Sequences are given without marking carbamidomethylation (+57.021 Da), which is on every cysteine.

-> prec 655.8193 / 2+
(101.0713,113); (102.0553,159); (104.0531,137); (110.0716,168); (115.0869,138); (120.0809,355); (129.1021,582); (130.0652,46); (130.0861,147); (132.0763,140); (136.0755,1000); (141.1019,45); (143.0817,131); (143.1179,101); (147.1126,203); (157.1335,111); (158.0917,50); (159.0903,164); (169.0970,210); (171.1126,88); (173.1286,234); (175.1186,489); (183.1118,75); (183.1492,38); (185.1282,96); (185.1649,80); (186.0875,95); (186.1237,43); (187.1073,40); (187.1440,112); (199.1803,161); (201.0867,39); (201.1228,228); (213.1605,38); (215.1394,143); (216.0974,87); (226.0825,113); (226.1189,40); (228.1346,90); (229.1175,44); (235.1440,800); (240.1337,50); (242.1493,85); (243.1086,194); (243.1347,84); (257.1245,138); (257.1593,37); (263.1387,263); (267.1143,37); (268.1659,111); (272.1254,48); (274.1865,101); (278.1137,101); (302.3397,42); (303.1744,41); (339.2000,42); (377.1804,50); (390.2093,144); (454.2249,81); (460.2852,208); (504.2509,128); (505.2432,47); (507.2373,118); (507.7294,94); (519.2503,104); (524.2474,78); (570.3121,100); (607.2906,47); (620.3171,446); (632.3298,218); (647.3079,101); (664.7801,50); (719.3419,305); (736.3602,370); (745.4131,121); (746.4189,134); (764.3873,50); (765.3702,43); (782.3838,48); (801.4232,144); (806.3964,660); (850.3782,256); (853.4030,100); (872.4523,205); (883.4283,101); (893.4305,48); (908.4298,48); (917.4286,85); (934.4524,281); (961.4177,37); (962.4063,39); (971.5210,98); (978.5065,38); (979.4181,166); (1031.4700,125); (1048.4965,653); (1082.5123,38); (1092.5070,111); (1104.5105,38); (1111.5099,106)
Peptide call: VYNQWCSVVR
How sure: secure
Molecular formula: C58H87N17O16S; Monoisotopic mass: 1309.6237 Da; Explained intensity: 38%; Bond coverage: 7 of 9; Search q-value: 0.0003; Residues whose order the peaks leave open: V1-Y2, S7-V8
Peak labels: y1 175.1186 | y2 274.1865 | y4 460.2852 | y5 620.3171 | y6 806.3964 | y7 934.4524 | y8 1048.4965 | b2 263.1387 | b3 377.1804 | b4 505.2432 | y1-NH3 158.0917 | y2-NH3 257.1593 | y7-NH3 917.4286 | y8-NH3 1031.4700 | a2 235.1440 | prec-NH3²⁺ 647.3079 | Imm-Q 101.0713 | Imm-Y 136.0755 | Imm-W 159.0903
Looks chimeric with: AANAGGVATSALEMSQNSQR (3+), giving b2 143.0817 | b3 257.1245 | y2 303.1744 | y3 390.2093 | y4 504.2509 | y6 719.3419 | y7 850.3782 | y8 979.4181 | y9 1092.5070

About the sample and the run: The peptides come from proteins digested with trypsin.